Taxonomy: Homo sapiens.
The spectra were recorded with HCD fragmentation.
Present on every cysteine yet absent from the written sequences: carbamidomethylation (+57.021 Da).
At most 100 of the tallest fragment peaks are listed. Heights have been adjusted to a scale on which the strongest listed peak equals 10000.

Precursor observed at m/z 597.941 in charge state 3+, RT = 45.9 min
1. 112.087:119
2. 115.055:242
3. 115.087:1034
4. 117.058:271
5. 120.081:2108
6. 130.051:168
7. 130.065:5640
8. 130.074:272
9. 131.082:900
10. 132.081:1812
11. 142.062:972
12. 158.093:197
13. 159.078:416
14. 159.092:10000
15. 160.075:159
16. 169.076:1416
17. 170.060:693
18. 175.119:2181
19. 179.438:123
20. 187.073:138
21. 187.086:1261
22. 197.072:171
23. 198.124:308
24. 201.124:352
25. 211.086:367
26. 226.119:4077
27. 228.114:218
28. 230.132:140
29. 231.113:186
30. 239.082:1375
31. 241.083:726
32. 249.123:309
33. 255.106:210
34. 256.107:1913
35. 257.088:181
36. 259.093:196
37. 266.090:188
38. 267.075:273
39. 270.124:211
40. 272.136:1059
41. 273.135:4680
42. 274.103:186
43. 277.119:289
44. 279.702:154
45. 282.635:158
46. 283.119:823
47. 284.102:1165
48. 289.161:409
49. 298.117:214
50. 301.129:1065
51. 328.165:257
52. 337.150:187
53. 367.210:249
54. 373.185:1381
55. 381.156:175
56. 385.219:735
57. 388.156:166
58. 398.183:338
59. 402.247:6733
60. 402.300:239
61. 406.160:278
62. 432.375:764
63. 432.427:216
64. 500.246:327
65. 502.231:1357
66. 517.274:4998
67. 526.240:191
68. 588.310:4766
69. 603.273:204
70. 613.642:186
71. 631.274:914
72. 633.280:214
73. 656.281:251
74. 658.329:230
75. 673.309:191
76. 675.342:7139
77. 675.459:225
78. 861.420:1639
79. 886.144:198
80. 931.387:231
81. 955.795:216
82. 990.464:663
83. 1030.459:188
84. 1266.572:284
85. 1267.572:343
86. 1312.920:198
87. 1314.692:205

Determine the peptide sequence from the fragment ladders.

The precursor at m/z 597.941 with charge 3+ has a neutral mass of 1790.801 Da.

For the y series, read from the C-terminus and start from water plus a proton (19.018):
y1 175.119: +156.101 = R
y2 289.161: +114.042 = N
y3 402.247: +113.086 = L/I
y4 517.274: +115.027 = D
y5 588.310: +71.036 = A
y6 675.342: +87.032 = S
y7 861.420: +186.078 = W
y8 990.464: +129.044 = E
y10 1266.572: +276.108 = a gap that may be E + F (this step gives no order)
Beyond the last y ion, up to the whole peptide (MH+): 525.24 = unidentified residues

The b ions, taken from the N-terminus, build up from a proton (1.007):
b2 301.129: +300.122 = a gap that may be H + Y, or N + W (this step gives no order)
b3 398.183: +97.054 = P
b4 526.240: +128.057 = Q
b5 673.309: +147.069 = F
b7 931.387: +258.078 = a mass that would fit E + E

Joining the ladders at b 673.309 and y 990.464: 129.04 = E

The steps fix <gap 300.122>PQFEEWSADLNR, where a mass stands for residues that they leave open. I and L are not distinguished.

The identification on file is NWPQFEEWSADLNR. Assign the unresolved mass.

The gap of 300.122 is NW, calculated 300.122.
Whole peptide: calculated 1790.801 Da, measured 1790.801.

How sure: fairly confident, 95%
Ion assignments: imm R-NH3 = 112.09, imm F = 120.08, int. SA-CO = 131.08, y1-NH3 = 158.09, int. SA = 159.08, imm W = 159.09, y1 = 175.12, int. AD = 187.07, int. PQ-CO = 198.12, int. PQ = 226.12, int. EE-H2O = 241.08, int. FE-CO = 249.12, int. EE = 259.09, y2-NH3 = 272.14, a2 = 273.14, int. SAD = 274.10, int. FE = 277.12, b2-H2O = 283.12, b2-NH3 = 284.10, y2 = 289.16, b2 = 301.13, int. PQF = 373.19, b3-NH3 = 381.16, y3-NH3 = 385.22, b3 = 398.18, y3 = 402.25, int. FEE = 406.16, y4-NH3 = 500.25, int. PQFE = 502.23, y4 = 517.27, b4 = 526.24, y5 = 588.31, int. PQFEE = 631.27, b5-NH3 = 656.28, b5 = 673.31, y6 = 675.34, y7 = 861.42, b7 = 931.39, y8 = 990.46, y10 = 1266.57, y10 iso1 = 1267.57